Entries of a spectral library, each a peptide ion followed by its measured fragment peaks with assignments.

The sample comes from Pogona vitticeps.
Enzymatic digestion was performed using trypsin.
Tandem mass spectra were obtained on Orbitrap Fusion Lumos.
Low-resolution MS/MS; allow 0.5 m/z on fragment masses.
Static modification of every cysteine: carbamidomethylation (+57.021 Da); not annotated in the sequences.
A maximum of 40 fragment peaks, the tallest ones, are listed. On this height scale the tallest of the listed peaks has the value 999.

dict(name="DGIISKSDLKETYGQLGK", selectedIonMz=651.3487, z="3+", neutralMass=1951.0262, mz_values=np.array([258.45, 286.48, 502.59, 512.56, 531.77, 556.69, 569.41, 624.69, 633.55, 644.57, 646.45, 659.58, 665.57, 670.04, 676.68, 705.63, 716.57, 734.26, 745.46, 763.47, 766.55, 770.58, 772.54, 777.47, 778.23, 788.59, 798.54, 809.61, 816.50, 825.43, 834.04, 834.72, 852.58, 877.57, 883.58, 895.53, 901.57, 929.50, 1023.57, 1338.70]), intensity_values=np.array([215, 520, 361, 253, 280, 274, 341, 222, 255, 310, 208, 299, 464, 280, 321, 205, 309, 416, 206, 226, 703, 218, 376, 528, 892, 214, 202, 239, 593, 370, 634, 884, 213, 295, 253, 999, 215, 263, 330, 262]), annotation=["", "", "y5+", "y9++", "", "y15+++", "", "", "", "b12++", "", "", "y6+", "y12++", "", "", "", "y13++", "b14-H2O++", "", "y7+", "", "", "y14++", "", "", "b8-H2O+", "b15-H2O++", "b8+", "", "y15++", "", "", "y8-H2O+", "", "y8+", "", "b9+", "y9+", "y12+"])
Assignment confidence: 99%

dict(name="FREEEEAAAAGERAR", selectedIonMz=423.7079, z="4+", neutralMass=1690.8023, mz_values=np.array([330.32, 359.31, 365.88, 374.89, 385.04, 390.81, 395.22, 401.49, 405.20, 406.17, 409.42, 414.43, 415.40, 418.22, 436.72, 442.30, 446.16, 471.44, 482.01, 492.52, 498.64, 501.41, 502.49, 506.41, 514.44, 525.36, 528.43, 534.47, 544.35, 547.54, 550.46, 556.44, 562.26, 571.23, 600.42, 642.30, 663.36, 691.30, 731.35, 820.34]), intensity_values=np.array([218, 124, 560, 139, 189, 146, 238, 999, 174, 297, 131, 241, 143, 208, 671, 136, 140, 130, 159, 293, 156, 380, 147, 126, 121, 177, 146, 256, 169, 144, 440, 117, 243, 180, 140, 119, 129, 354, 125, 265]), annotation=["y6++", "", "y7++", "", "", "", "", "y8++", "a3+", "", "", "", "", "", "y9++", "", "b7++", "", "b8++", "", "", "y10++", "", "", "", "", "", "", "", "", "", "", "b4+", "", "", "y6-NH3+", "", "b5+", "", "b6+"])
Assignment confidence: 99%